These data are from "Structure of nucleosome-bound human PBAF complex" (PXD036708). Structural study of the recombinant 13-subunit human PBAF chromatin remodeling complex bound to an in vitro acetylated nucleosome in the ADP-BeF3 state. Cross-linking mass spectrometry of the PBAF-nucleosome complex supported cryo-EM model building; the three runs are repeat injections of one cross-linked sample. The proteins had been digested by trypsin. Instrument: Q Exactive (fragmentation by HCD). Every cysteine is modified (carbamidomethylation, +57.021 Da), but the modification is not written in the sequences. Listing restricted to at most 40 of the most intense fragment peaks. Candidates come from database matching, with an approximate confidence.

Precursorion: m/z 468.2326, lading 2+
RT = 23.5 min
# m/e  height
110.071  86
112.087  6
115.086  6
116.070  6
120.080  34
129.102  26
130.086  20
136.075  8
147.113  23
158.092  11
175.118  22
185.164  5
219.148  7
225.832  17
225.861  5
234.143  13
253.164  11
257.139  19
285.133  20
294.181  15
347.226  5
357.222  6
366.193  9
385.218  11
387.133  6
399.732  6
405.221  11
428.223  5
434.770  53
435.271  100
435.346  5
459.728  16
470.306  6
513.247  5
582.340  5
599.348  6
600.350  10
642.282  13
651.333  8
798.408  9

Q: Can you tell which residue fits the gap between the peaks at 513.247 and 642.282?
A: Taking the difference yields 129.035, in agreement with glutamate (E), residue mass 129.043.

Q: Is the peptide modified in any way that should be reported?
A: None to report.

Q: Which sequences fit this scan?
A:
1. HFVEEFK | firm

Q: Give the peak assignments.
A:
147.113  y1
294.181  y2
651.333  y5
798.408  y6
285.133  b2
513.247  b4
642.282  b5
129.102  y1-H2O
130.086  y1-NH3
405.221  y3-H2O
366.193  b3-H2O
257.139  a2
459.728  precursor-NH3++
110.071  imm. H
120.080  imm. F

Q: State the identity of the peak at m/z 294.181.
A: The identity of the m/z 294.181 peak is y2: the last 2 residues (FK), charge 1+.

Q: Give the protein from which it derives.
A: Heat shock 70 kDa protein 1-like (HSPA1L, P34931), residues 242 to 248 (shared; other genes: 1).

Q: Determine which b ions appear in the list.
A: b2, b4 and b5.